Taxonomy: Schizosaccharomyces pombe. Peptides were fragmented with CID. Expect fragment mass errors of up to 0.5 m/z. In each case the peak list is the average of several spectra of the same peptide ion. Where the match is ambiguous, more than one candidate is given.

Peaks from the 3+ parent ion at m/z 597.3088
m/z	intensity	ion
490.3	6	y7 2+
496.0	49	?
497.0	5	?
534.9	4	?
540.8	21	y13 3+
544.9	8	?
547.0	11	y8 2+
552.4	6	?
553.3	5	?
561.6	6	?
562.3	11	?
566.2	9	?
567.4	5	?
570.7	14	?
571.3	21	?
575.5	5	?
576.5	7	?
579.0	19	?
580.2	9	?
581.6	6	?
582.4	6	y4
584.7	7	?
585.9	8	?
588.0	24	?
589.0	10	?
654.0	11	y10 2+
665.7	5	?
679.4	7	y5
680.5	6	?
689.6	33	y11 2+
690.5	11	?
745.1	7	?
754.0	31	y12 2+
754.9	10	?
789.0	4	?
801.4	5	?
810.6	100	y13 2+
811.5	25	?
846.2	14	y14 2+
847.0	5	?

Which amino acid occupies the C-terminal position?
Arginine (R).

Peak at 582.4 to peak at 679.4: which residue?
Difference 97.0, in line with proline (P) (residue mass 97.1).

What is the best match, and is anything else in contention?
VALEATLLHYPDYER
Est. probability: 0.99

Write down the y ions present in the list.
y4, y5, y7, y8, y10, y11, y12, y13 and y14.

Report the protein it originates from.
DNA replication licensing factor mcm2 (mcm2, P40377), residues 267 to 281.